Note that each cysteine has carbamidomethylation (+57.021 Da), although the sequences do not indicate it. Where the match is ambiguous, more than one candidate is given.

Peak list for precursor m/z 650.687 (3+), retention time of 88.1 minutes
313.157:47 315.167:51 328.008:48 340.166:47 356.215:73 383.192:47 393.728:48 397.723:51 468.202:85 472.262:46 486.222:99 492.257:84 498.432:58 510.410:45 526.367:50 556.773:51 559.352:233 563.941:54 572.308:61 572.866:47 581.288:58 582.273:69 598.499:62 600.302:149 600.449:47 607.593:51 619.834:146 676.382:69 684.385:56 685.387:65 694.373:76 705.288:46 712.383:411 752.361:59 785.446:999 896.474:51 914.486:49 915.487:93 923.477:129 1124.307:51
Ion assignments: y7+ = 785.446, b6+ = 712.383, y5+ = 559.352, y11++ = 619.834, b8+ = 923.477, b4+ = 486.222, b4-H2O+ = 468.202, b6-H2O+ = 694.373, internal-EIL = 356.215, b5-NH3+ = 582.273, y12++ = 676.382, b5-H2O+ = 581.288, a6+ = 684.385, y8-H2O+ = 896.474, y8+ = 914.486
ID: ELNEILPNLEPEALSLR, 90%
Molecular formula: C86H144N22O29
Theoretical neutral mass: 1949.0470 Da
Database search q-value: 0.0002
Protein: NLR family pyrin domain containing 8 (NLRP8, E1BL33)
Protein positions: 122-138
Taxon: Bos taurus
Observed mass: 1949.039 Da

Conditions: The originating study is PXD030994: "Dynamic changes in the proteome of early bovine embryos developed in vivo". Taxonomy: Bos taurus. Protease for the digest: trypsin. The instrument was timsTOF Pro.